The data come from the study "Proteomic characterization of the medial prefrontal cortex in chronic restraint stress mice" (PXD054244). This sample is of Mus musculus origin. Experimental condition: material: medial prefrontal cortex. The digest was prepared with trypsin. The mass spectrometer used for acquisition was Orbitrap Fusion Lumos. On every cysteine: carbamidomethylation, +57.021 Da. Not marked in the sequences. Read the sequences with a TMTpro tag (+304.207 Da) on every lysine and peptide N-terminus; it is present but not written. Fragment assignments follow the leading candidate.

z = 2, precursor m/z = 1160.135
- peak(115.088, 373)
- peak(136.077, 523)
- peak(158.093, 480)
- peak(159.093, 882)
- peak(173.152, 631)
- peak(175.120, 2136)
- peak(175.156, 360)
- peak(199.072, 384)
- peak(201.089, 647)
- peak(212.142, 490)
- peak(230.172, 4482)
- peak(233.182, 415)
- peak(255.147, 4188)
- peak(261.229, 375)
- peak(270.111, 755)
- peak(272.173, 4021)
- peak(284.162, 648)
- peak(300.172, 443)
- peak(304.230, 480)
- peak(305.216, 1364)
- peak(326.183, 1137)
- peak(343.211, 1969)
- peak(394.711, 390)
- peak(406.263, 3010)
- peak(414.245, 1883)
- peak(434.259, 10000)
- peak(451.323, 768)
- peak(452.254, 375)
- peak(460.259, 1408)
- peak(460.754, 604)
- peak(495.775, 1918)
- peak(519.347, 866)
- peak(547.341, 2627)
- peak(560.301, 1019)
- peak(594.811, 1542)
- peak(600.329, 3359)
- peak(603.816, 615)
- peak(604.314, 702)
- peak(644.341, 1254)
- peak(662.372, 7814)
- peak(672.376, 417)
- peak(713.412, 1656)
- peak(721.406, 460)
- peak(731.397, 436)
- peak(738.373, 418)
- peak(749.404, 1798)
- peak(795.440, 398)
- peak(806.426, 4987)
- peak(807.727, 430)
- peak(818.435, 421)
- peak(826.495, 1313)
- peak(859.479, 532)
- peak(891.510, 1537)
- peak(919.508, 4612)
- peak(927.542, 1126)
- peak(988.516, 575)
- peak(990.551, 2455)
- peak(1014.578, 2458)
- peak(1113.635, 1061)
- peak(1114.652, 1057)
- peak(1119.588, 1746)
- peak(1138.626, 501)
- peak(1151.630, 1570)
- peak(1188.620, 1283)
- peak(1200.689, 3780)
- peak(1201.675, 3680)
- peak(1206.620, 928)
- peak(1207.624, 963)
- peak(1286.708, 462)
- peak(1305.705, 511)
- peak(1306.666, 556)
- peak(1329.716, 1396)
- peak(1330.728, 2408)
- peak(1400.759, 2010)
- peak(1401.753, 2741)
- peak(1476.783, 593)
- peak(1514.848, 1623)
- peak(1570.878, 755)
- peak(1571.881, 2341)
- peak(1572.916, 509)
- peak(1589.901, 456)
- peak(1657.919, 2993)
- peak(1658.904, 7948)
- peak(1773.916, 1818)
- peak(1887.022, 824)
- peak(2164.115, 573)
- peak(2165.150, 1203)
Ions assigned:
158.093  y1-17
159.093  imm. W
175.120  y1
201.089  int AE
255.147  y2-17
272.173  y2
300.172  int IW
305.216  tag ion
326.183  y3-17
343.211  y3
406.263  a1
414.245  y4
434.259  b1
519.347  a2
547.341  b2
600.329  y5
662.372  b3
713.412  y6
721.406  a4
731.397  b4-18
749.404  b4
806.426  b5
826.495  y7
891.510  a6
919.508  b6
927.542  y8
990.551  b7
1014.578  y9
1113.635  y10
1119.588  b8
1151.630  parent-17(2+)
1188.620  b9-18
1200.689  y11
1206.620  b9
1207.624  b9 iso1
1305.705  b10
1329.716  y12
1400.759  y13
1401.753  y13 iso1
1570.878  y15
1657.919  y16
Potential peptides:
#1 ELDSGLAESVSTLIWAAPR | almost certain, 99%
Modifications: only the fixed ones | From protein: IST1 homolog (Ist1, Q9CX00) | Residues: 91-109 | Measured neutral mass: 2318.255 Da | Residues whose order the peaks leave open: none